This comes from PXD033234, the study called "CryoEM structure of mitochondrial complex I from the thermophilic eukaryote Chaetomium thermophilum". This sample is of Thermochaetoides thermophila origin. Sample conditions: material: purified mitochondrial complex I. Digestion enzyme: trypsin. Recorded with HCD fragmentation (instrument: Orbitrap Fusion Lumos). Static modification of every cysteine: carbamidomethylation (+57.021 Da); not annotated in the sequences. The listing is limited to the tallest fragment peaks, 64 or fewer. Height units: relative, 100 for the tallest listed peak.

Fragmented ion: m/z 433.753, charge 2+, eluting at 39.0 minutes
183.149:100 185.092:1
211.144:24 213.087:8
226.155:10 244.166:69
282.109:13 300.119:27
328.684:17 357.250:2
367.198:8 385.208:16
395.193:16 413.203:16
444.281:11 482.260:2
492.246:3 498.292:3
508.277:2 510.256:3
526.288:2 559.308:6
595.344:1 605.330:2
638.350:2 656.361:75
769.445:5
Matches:
1) LPPTVDPK, 90%
Modified residues: none; Chemical formula: C40H67N9O12; Monoisotopic mass: 865.4909 Da; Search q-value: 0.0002; Neutral mass: 865.491 Da
Assignments:
- 183.149: a2
- 656.361: y6
- 244.166: y2
- 211.144: b2
- 328.684: y6 2+
- 413.203: int. PTVD
- 226.155: y2-H2O
- 213.087: int. DP
- 559.308: y5
- 510.256: int. PPTVD
- 605.330: b6-H2O
- 638.350: y6-H2O
- 185.092: int. DP-CO